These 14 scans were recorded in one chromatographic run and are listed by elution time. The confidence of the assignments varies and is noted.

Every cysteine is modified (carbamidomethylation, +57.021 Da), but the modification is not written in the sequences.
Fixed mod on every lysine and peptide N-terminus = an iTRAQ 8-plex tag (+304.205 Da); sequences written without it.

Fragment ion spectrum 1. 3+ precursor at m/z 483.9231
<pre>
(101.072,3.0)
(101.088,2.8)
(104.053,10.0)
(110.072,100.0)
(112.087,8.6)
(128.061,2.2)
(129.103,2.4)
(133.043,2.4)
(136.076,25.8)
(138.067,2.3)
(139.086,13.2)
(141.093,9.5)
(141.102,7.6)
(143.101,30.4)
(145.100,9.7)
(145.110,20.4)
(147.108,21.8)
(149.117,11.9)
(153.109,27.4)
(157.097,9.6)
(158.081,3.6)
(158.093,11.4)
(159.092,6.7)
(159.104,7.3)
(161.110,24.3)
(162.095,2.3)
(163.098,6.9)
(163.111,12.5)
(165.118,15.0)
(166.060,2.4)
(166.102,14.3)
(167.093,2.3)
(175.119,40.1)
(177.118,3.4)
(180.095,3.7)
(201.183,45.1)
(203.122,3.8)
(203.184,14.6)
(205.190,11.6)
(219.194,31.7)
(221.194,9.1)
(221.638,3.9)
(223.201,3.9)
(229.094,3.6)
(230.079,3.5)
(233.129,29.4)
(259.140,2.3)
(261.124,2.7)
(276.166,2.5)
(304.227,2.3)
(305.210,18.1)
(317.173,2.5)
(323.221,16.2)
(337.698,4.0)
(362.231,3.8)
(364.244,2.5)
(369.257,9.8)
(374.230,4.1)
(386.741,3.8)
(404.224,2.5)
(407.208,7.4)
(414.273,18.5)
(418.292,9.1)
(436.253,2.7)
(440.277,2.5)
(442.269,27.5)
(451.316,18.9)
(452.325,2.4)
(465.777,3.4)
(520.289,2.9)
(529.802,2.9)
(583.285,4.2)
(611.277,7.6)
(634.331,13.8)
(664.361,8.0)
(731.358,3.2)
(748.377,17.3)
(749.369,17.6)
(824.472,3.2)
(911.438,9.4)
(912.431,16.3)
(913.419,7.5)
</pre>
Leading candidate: HPYNNIMTR
How sure: 0.99
Modified residues: only the fixed ones | Precursor error: -1.8 ppm | Residues the ladder does not order: none
Marked peaks: 110.072 [Imm-H]; 175.119 [y1]; 442.269 [b1]; 136.076 [Imm-Y]; 414.273 [a1]; 305.210 [tag ion]; 748.377 [y6]; 634.331 [y5]; 158.093 [y1-NH3]; 104.053 [Imm-M]; 911.438 [y7]; 112.087 [Imm-R-NH3]; 407.208 [y3]; 221.638 [b1 2+]; 731.358 [y6-NH3]; 520.289 [y4]; 276.166 [y2]; 259.140 [y2-NH3]

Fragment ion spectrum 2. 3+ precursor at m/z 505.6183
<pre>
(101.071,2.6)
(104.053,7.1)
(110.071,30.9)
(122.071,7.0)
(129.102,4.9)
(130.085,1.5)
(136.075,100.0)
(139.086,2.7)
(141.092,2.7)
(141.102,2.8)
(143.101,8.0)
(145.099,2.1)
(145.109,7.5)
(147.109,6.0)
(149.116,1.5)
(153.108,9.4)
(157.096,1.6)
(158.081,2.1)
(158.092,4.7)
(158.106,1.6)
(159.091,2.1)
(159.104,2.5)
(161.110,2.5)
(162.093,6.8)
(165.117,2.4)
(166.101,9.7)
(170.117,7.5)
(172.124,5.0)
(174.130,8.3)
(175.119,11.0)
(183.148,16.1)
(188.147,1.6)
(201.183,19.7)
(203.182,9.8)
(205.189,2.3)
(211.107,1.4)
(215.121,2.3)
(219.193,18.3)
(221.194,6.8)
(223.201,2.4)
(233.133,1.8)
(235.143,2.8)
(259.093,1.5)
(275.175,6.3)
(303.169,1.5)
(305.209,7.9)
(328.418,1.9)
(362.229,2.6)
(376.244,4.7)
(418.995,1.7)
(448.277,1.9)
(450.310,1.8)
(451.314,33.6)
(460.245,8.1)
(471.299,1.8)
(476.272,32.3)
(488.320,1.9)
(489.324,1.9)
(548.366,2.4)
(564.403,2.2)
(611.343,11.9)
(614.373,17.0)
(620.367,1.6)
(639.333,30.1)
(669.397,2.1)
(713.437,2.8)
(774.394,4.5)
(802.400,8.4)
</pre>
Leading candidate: none found

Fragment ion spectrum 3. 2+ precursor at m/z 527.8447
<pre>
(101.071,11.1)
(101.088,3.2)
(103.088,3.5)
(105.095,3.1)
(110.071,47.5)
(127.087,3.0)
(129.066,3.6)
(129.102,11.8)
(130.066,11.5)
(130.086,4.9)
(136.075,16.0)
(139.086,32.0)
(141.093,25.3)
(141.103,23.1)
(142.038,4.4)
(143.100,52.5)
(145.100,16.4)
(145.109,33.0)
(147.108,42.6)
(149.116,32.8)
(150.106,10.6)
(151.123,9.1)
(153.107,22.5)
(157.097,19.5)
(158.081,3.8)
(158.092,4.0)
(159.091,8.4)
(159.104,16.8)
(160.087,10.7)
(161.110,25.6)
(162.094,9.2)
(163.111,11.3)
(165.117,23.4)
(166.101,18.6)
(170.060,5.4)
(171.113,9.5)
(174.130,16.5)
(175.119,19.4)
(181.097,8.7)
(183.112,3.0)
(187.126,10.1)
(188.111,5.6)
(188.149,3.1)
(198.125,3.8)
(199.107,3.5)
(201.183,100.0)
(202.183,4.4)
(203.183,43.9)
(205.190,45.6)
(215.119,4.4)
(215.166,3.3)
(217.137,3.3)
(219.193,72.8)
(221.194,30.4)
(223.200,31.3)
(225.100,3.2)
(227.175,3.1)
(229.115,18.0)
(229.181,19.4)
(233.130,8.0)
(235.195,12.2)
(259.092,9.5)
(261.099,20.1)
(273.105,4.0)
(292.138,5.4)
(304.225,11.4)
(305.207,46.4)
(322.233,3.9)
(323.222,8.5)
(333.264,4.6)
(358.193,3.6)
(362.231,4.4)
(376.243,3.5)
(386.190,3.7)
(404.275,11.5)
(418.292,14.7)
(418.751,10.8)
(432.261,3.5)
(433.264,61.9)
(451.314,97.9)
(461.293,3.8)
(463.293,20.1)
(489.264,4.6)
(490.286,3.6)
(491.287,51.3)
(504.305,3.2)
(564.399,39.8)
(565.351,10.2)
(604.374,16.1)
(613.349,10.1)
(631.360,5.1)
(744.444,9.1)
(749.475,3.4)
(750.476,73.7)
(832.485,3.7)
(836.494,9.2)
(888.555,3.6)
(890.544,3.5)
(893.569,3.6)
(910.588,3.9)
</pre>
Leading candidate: no confident match

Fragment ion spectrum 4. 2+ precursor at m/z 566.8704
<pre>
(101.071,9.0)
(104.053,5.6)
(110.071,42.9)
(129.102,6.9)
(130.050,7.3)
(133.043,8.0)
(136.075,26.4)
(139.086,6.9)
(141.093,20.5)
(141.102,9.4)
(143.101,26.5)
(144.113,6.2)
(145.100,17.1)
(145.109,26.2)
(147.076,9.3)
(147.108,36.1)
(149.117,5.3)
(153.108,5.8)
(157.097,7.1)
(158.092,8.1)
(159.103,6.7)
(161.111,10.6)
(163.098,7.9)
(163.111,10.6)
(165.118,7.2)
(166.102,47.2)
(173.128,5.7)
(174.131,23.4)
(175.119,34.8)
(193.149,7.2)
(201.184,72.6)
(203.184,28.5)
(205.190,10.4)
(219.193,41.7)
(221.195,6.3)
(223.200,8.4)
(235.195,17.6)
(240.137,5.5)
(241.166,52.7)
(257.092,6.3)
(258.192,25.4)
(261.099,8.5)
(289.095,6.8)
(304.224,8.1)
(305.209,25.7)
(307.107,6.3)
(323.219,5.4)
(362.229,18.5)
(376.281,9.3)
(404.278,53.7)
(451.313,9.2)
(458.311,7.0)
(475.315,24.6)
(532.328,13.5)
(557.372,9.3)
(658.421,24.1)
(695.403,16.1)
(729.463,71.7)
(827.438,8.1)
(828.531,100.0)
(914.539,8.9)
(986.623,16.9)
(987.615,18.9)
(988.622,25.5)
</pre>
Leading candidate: unidentified

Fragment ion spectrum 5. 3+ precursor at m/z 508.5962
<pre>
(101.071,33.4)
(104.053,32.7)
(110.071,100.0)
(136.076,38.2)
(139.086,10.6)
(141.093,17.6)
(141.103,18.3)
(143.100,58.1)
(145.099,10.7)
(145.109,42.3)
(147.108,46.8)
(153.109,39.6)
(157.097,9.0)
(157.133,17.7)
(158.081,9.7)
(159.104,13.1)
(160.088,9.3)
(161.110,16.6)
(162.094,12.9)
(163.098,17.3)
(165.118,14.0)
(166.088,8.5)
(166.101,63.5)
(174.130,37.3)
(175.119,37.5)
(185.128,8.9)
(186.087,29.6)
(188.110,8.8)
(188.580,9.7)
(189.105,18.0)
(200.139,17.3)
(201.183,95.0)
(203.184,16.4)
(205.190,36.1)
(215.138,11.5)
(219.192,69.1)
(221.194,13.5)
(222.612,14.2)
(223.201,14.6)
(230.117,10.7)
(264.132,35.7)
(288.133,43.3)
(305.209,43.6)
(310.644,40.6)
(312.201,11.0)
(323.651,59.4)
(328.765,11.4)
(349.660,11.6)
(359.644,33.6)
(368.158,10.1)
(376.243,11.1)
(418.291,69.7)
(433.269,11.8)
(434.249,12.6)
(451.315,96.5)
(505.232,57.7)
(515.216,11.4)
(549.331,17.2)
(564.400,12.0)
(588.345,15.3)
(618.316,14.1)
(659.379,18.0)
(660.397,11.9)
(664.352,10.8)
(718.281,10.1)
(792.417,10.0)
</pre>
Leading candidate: unassigned

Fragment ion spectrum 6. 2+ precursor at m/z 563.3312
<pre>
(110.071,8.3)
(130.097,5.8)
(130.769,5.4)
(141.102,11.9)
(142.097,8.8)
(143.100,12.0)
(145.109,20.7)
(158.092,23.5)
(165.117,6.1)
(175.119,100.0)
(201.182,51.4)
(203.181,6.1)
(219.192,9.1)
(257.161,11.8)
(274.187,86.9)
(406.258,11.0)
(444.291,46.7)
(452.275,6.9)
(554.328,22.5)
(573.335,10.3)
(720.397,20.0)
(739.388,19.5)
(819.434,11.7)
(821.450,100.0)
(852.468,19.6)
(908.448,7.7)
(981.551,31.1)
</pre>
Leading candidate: TFEGLVR
How sure: 0.95
Modified residues: only the fixed ones | Precursor error: -1.6 ppm | Residues the ladder does not order: none
Marked peaks: 175.119 [y1]; 274.187 [y2]; 444.291 [y4]; 158.092 [y1-NH3]; 554.328 [p-H2O 2+]; 720.397 [y6]; 852.468 [b5]; 739.388 [b4]; 257.161 [y2-NH3]; 406.258 [b1]; 573.335 [y5]

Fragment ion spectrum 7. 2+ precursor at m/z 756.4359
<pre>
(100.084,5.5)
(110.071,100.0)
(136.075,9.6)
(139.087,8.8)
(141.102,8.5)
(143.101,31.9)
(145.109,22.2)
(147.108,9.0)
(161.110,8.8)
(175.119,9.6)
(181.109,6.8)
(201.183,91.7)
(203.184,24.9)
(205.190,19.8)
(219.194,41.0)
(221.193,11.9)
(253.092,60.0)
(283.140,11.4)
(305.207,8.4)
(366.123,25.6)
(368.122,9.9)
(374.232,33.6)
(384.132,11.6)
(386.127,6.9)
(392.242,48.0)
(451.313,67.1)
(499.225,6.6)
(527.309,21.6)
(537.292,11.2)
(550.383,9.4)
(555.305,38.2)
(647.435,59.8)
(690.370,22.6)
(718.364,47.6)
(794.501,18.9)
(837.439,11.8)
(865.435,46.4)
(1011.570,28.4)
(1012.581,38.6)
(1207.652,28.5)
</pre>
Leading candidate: SYYFPVK
How sure: 0.95
Modified residues: only the fixed ones | Precursor error: -4.8 ppm | Residues the ladder does not order: none
Marked peaks: 451.313 [y1]; 647.435 [y3]; 392.242 [b1]; 718.364 [b3]; 865.435 [b4]; 555.305 [b2]; 690.370 [a3]; 527.309 [a2]; 794.501 [y4]; 837.439 [a4]; 537.292 [b2-H2O]; 136.075 [Imm-Y]; 550.383 [y2]

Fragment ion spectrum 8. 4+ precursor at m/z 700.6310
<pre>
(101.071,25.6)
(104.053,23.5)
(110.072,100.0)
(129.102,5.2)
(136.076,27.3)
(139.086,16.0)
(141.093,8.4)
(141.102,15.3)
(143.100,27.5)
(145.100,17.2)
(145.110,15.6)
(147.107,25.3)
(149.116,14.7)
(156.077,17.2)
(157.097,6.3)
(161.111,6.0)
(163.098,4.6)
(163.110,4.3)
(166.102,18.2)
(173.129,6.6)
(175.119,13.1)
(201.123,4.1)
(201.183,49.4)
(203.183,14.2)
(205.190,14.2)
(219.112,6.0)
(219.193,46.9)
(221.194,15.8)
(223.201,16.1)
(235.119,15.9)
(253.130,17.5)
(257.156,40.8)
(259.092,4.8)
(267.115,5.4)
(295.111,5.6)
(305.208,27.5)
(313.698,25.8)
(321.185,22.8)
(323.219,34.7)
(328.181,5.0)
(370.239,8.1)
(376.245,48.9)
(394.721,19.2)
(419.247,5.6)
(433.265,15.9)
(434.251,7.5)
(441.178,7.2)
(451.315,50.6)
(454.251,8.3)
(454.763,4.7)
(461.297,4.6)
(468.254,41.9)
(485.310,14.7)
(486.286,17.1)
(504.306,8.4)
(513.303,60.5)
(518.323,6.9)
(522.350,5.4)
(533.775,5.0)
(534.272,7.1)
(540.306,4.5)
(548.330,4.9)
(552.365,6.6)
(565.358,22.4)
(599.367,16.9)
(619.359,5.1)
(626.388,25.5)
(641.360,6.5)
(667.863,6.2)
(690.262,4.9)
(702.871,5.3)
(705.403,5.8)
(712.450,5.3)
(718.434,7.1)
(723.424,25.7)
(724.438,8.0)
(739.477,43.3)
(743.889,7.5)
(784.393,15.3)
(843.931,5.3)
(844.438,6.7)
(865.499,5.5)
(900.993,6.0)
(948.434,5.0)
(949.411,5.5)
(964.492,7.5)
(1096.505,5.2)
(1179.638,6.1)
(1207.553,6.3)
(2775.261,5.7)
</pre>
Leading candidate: unknown

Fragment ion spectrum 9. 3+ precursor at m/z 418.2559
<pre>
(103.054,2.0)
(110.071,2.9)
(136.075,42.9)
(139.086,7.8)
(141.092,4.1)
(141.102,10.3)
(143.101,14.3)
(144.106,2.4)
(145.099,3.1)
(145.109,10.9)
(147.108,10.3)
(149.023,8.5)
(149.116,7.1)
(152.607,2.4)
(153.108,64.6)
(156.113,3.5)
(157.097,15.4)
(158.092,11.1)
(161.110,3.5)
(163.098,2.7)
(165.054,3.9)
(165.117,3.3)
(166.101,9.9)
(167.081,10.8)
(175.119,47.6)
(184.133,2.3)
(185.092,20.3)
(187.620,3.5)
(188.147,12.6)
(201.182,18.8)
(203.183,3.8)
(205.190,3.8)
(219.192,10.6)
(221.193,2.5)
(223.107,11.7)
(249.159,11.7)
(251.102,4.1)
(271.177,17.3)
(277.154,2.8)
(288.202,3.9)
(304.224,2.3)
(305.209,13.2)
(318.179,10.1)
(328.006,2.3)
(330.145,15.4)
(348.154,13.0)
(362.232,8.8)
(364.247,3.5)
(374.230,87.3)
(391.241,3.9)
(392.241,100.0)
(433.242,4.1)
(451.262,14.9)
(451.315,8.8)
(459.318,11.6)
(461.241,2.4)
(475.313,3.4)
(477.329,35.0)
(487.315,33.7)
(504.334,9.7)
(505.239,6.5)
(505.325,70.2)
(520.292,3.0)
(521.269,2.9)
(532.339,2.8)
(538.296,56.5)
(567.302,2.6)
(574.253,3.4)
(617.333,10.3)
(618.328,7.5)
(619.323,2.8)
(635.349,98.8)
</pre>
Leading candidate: SLIPSYIR
How sure: 0.98
Modified residues: only the fixed ones | Precursor error: -2.8 ppm | Residues the ladder does not order: none
Marked peaks: 392.241 [b1]; 635.349 [y5]; 505.325 [b2]; 538.296 [y4]; 175.119 [y1]; 136.075 [Imm-Y]; 477.329 [a2]; 487.315 [b2-H2O]; 185.092 [int. PS]; 271.177 [y2-NH3]; 157.097 [int. PS-CO]; 330.145 [int. PSY-H2O]; 451.262 [y3]; 305.209 [tag ion]; 348.154 [int. PSY]; 249.159 [int. YI-CO]; 223.107 [int. SY-CO]; 158.092 [y1-NH3]; 167.081 [int. PS-H2O]; 617.333 [y5-H2O]; 318.179 [y5 2+]; 618.328 [y5-NH3]; 251.102 [int. SY]; 288.202 [y2]; 364.247 [a1]; 520.292 [y4-H2O]; 521.269 [y4-NH3]; 277.154 [int. YI]; 461.241 [int. IPSY]

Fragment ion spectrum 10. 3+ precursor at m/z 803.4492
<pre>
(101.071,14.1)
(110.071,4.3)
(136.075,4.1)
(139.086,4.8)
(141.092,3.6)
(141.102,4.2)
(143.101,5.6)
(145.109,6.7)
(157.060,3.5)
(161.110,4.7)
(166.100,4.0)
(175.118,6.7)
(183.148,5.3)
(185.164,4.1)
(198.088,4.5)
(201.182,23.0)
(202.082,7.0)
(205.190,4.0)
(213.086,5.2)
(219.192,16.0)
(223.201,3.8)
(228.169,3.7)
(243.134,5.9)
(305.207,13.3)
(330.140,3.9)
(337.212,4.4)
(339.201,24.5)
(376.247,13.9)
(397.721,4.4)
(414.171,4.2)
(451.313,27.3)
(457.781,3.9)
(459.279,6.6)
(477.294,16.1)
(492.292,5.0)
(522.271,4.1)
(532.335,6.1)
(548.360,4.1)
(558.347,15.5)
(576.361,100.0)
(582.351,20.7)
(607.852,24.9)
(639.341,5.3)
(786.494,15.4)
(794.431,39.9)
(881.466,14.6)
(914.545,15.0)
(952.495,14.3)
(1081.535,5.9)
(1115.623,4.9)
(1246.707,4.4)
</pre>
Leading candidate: ATVPLQSNVIEAAPDM[+15.9949]K
How sure: 0.75
Close rivals: ATVPLQSNVIEAAP[+15.9949]DMK (0.25)
Too few site-determining ions to place the modification firmly.
Marked peaks for the first candidate: 576.361 [b3]; 451.313 [y1]; 339.201 [int. PLQ]; 477.294 [b2]; 558.347 [b3-H2O]; 786.494 [b5]; 914.545 [b6]; 881.466 [y5]; 952.495 [y6]; 101.071 [Imm-Q]; 376.247 [b1]; 305.207 [tag ion]; 202.082 [int. SN]; 459.279 [b2-H2O]; 1081.535 [y7]; 639.341 [int. PLQSNV]; 213.086 [int. PD]; 1115.623 [b8]; 548.360 [a3]; 330.140 [int. QSN]

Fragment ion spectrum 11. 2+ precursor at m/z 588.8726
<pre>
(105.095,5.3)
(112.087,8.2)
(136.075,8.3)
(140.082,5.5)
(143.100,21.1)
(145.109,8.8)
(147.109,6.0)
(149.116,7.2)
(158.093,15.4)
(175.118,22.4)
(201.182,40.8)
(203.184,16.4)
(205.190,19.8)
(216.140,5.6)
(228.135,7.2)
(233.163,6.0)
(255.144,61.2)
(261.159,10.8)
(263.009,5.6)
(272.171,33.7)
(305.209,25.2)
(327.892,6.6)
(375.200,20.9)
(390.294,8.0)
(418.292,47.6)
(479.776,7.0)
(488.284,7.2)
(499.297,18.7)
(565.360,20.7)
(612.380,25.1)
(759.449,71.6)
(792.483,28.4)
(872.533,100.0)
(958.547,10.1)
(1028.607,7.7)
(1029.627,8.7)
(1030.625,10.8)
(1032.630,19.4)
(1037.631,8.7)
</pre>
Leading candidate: IFINLPR
How sure: 0.90
Modified residues: only the fixed ones | Precursor error: -2.3 ppm | Residues the ladder does not order: none
Marked peaks: 759.449 [y6]; 255.144 [y2-NH3]; 418.292 [b1]; 272.171 [y2]; 792.483 [b4]; 305.209 [tag ion]; 612.380 [y5]; 175.118 [y1]; 375.200 [int. FIN]; 565.360 [b2]; 499.297 [y4]; 158.093 [y1-NH3]; 261.159 [int. FI]; 112.087 [Imm-R-NH3]; 488.284 [int. FINL]; 228.135 [int. IN]; 233.163 [int. FI-CO]

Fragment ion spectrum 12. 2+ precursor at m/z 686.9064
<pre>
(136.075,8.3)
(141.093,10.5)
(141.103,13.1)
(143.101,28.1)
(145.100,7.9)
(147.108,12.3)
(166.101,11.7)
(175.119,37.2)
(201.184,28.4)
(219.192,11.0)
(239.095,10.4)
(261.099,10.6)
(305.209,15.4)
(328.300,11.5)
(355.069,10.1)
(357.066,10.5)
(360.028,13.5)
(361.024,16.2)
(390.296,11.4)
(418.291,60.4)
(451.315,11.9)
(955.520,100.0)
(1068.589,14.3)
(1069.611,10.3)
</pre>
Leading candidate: unassigned

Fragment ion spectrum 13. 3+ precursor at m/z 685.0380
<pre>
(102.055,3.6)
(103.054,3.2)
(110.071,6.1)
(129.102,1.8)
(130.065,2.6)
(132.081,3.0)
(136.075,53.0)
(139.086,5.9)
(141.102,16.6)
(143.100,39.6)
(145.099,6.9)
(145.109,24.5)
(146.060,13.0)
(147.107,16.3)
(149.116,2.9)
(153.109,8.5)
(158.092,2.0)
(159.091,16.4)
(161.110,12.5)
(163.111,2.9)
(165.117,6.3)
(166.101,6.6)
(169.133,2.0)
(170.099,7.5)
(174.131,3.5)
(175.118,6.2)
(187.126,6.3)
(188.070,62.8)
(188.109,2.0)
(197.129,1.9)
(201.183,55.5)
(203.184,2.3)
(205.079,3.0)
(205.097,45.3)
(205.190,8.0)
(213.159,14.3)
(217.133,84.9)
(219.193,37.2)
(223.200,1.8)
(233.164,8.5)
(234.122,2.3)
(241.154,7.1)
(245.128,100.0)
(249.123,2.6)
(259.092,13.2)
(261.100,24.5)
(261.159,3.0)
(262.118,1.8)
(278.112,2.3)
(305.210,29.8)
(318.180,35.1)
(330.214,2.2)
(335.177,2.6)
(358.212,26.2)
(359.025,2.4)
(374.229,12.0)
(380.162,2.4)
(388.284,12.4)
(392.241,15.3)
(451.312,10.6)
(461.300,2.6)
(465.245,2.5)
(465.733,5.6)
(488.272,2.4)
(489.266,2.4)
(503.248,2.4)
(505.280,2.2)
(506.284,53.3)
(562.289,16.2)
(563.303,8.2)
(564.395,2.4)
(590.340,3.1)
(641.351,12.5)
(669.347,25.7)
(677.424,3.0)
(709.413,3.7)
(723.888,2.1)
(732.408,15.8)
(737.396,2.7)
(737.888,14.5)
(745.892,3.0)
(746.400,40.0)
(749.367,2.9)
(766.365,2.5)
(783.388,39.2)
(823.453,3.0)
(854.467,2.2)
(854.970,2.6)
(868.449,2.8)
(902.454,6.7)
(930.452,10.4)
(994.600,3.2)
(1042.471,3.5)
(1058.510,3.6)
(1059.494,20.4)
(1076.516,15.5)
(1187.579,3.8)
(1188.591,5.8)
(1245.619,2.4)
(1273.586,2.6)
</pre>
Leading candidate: unassigned

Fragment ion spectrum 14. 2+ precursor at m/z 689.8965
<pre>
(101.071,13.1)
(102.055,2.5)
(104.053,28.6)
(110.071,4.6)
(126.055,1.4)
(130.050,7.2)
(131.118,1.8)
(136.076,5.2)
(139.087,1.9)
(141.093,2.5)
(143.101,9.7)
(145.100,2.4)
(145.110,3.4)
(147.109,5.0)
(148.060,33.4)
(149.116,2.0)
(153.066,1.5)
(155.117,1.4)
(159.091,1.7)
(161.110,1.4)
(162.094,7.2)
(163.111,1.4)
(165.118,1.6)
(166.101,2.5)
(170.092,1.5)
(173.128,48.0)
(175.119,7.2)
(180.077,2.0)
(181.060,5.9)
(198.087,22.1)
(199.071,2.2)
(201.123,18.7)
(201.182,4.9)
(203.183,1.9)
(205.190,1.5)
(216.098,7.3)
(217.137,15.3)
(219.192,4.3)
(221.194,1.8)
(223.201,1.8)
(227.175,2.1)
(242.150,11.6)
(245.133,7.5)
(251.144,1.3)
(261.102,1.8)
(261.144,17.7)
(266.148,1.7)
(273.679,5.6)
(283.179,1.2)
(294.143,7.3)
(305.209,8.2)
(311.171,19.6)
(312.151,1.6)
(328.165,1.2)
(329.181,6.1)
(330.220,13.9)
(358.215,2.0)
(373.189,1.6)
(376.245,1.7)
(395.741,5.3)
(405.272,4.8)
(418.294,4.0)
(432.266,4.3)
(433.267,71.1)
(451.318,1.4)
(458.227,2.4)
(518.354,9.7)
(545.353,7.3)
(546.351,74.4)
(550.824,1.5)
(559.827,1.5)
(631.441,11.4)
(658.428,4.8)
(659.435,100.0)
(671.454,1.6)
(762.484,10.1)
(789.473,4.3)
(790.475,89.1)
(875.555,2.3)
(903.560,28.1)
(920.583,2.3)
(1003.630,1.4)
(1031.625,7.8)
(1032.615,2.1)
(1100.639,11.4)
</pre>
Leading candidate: QLLMLQSLE
How sure: 0.95
Modified residues: only the fixed ones | Precursor error: -4.3 ppm | Residues the ladder does not order: none
Marked peaks: 659.435 [b3]; 790.475 [b4]; 546.351 [b2]; 433.267 [b1]; 173.128 [int. SL-CO]; 148.060 [y1]; 104.053 [Imm-M]; 903.560 [b5]; 198.087 [int. QS-H2O]; 311.171 [int. LQS-H2O]; 201.123 [int. SL]; 261.144 [y2]; 217.137 [int. LM-CO]; 101.071 [Imm-Q]; 242.150 [int. LQ]; 631.441 [a3]; 1100.639 [b7-H2O]; 762.484 [a4]; 518.354 [a2]; 305.209 [tag ion]; 1031.625 [b6]; 245.133 [int. LM]; 216.098 [int. QS]; 130.050 [y1-H2O]; 329.181 [int. LQS]; 405.272 [a1]; 102.055 [Imm-E]; 458.227 [y4-H2O]; 227.175 [int. LL]; 358.215 [int. LLM]; 373.189 [int. MLQ]

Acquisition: The enzyme used for digestion was trypsin. Acquisition instrument: Q Exactive.